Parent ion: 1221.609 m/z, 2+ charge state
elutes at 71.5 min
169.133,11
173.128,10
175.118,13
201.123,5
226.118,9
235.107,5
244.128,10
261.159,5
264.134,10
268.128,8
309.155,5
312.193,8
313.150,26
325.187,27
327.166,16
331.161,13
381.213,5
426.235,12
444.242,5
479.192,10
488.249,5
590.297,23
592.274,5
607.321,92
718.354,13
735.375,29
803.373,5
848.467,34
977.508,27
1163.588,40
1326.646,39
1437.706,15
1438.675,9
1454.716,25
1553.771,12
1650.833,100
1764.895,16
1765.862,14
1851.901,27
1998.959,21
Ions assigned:
ion	m/z
y1	175.118
y5	607.321
y6	735.375
y7	848.467
y8	977.508
y9	1163.588
y10	1326.646
y11	1454.716
y12	1553.771
y13	1650.833
y14	1764.895
y15	1851.901
y16	1998.959
b3	244.128
b4	331.161
b5	444.242
y5-NH3	590.297
y6-NH3	718.354
y11-NH3	1437.706
b3-H2O	226.118
b4-H2O	313.150
b5-H2O	426.235
internal SL-CO	173.128
internal SL	201.123
internal FS	235.107
internal LF	261.159
internal PVQ	325.187
internal YWE	479.192
internal PVQY	488.249
internal YWEI	592.274
internal PVQYWE	803.373
Call: SGVSLFSNPVQYWEIQPSTFR
Confidence: secure
Modified residues: none
Molecular formula: C113H164N28O33
Monoisotopic mass: 2441.2016 Da
Explained intensity: 89%
Measured neutral mass: 2441.203 Da
Termini: one end was not made by the enzyme
Residues the ladder does not order: S1-V3, P17-F20

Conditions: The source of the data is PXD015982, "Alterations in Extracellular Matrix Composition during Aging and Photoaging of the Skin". Sampled organism(s): Homo sapiens. Conditions of this sample: material: skin, hip; extract: cellular fraction (NaCl/CHAPS). Protease: trypsin. Tandem mass spectra were obtained on LTQ Orbitrap Velos.